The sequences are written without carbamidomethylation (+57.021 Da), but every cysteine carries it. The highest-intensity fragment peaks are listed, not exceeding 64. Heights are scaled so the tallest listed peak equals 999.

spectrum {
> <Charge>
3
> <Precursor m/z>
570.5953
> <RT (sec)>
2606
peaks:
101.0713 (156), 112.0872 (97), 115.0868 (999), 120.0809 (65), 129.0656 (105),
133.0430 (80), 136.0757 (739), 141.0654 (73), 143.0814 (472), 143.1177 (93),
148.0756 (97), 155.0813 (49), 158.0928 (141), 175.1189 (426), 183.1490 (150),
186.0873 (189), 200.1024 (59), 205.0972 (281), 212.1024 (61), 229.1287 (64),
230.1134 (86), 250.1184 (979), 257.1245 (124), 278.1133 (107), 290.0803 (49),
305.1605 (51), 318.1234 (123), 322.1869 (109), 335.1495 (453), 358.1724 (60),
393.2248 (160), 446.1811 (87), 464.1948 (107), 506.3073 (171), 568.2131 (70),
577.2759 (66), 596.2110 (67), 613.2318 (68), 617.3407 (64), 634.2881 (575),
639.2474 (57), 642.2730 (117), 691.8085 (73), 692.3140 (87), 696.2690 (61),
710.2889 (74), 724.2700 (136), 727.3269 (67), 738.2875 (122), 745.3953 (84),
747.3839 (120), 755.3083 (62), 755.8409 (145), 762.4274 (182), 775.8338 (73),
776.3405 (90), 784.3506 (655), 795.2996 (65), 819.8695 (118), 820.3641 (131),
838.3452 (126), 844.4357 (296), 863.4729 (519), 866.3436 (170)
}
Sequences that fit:
1. AAGGAVCEQPLGLECR and a sodium ion in place of a proton (+21.982 Da), position not fixed by the fragments, 0.90
Protein: Mucin-5B (MUC5B, Q9HC84)
Organism: Homo sapiens
Peak annotations:
* 115.0868 = a2
* 784.3506 = y14 2+
* 143.0814 = b2
* 335.1495 = y2
* 175.1189 = y1
* 844.4357 = y7
* 186.0873 = internal AGG
* 866.3436 = b9
* 101.0713 = Imm-Q
* 755.8409 = y13 2+
* 158.0928 = y1-NH3
* 820.3641 = y15 2+ isotope
* 838.3452 = a9
* 257.1245 = b4
* 318.1234 = y2-NH3
* 738.2875 = b8
* 747.3839 = y6
* 819.8695 = y15 2+
* 642.2730 = y10 2+
* 464.1948 = y3
* 129.0656 = internal AG
* 112.0872 = Imm-R-NH3
* 776.3405 = y14-NH3 2+ isotope
* 692.3140 = y11 2+ isotope
* 446.1811 = y3-H2O
* 133.0430 = Imm-C(cam)
* 710.2889 = a8
* 775.8338 = y14-NH3 2+
* 691.8085 = y11 2+
* 727.3269 = y12 2+
* 577.2759 = y4
* 229.1287 = a4
* 200.1024 = b3
* 290.0803 = internal EC

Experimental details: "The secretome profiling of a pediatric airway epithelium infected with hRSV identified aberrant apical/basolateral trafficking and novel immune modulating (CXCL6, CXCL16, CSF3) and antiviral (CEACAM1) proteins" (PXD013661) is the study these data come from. The material is from Homo sapiens. Secretome of well-differentiated pediatric bronchial epithelial cultures was profiled after hRSV infection or mock infection. Apical and basolateral secretions were collected at 96 hours post-infection from cultures of three donors and compared by label-free proteomics. Experimental condition: material: well-differentiated pediatric bronchial epithelial cell culture secretome; time: 96 hours post-infection. The proteins underwent trypsin digestion. How were the spectra acquired? On Q Exactive, using HCD.